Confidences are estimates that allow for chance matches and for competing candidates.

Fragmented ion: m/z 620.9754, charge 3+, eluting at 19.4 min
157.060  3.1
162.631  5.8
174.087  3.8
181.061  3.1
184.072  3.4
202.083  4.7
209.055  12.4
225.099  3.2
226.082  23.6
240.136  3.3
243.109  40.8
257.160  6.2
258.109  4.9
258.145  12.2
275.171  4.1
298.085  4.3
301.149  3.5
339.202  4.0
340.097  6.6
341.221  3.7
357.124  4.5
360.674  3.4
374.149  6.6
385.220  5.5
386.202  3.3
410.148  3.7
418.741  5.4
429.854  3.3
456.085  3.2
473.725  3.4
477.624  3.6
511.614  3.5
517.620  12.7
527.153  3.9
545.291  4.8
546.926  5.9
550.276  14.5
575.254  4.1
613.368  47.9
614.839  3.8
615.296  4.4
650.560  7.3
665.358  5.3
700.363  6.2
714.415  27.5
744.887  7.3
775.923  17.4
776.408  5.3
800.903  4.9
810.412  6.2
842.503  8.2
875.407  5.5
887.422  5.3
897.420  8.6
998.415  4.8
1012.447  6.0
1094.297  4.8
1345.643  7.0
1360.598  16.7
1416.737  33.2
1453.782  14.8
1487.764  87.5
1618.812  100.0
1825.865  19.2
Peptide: NQMASTEQEKTPLQQK (99%)
Mods: none
Precursor mass error: -0.2 ppm
Cleavages seen: 8 of 15
Precursor neutral mass: 1859.904 Da
Peak labels:
| m/z | ion |
|---|---|
| 1618.812 | y_14 |
| 1487.764 | y_13 |
| 613.368 | y_5 |
| 243.109 | b_2 |
| 1416.737 | y_12 |
| 714.415 | y_6 |
| 226.082 | b_2-NH3 |
| 258.145 | y_2-NH3 |
| 842.503 | y_7 |
| 374.149 | b_3 |
| 700.363 | y_12-NH3++ |
| 257.160 | y_2-H2O |
| 385.220 | y_3-H2O |
| 665.358 | y_11++ |
| 800.903 | y_14-H2O++ |
| 258.109 | internal-EQ |
| 357.124 | b_3-NH3 |
| 615.296 | parent-NH3+++ |
| 275.171 | y_2 |
| 339.202 | internal-PLQ |
| 386.202 | y_3-NH3 |
| 225.099 | b_2-H2O |

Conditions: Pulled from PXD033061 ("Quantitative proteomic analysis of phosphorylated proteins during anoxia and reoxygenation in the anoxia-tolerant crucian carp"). The sample was prepared from Carassius carassius. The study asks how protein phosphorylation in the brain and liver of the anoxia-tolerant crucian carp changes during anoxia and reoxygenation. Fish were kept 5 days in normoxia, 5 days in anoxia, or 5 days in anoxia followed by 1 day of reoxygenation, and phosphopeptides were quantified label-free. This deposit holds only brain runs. Recorded for this sample: material: brain; extract: phosphopeptides (TiO2 enrichment). Protease: trypsin. Instrument = Q Exactive.